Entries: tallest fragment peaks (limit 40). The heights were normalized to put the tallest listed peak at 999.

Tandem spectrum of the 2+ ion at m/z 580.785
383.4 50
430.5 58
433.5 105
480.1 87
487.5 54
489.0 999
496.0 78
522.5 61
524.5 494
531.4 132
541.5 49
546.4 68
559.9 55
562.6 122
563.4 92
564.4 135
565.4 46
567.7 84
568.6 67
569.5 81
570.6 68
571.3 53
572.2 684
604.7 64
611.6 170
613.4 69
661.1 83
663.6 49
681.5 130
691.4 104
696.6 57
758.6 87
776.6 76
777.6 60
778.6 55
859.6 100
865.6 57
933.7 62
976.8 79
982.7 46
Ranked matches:
* (+42.01)-AAPTDVELM(+15.99)R - 0.99
Elemental formula: C48H81N13O18S; Share of listed intensity explained: 51%
Fragment annotation:
383.4 50 b4
430.5 58 ?
433.5 105 ?
480.1 87 b5-H2O
487.5 54 ?
489.0 999 y8 2+
496.0 78 ?
522.5 61 ?
524.5 494 y9 2+
531.4 132 ?
541.5 49 ?
546.4 68 y4-H2O
559.9 55 ?
562.6 122 ?
563.4 92 ?
564.4 135 y4
565.4 46 y4 iso1
567.7 84 ?
568.6 67 ?
569.5 81 ?
570.6 68 ?
571.3 53 ?
572.2 684 p-H2O 2+
604.7 64 ?
611.6 170 ?
613.4 69 ?
661.1 83 ?
663.6 49 ?
681.5 130 ?
691.4 104 ?
696.6 57 ?
758.6 87 ?
776.6 76 ?
777.6 60 ?
778.6 55 ?
859.6 100 ?
865.6 57 ?
933.7 62 ?
976.8 79 ?
982.7 46 ?

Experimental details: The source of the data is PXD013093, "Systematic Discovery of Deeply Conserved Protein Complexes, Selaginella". The biological source of the sample is Selaginella moellendorffii. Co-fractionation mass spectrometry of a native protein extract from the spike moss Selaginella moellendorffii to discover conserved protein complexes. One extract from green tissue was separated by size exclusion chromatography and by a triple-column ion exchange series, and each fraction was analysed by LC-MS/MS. The sample: run type: fraction series; material: green tissue; extract: native protein extract, size exclusion chromatography; fraction: SEC fraction 06. Protease used: trypsin. MS used: Orbitrap Fusion Lumos. Expect fragment mass errors of up to 0.5 m/z.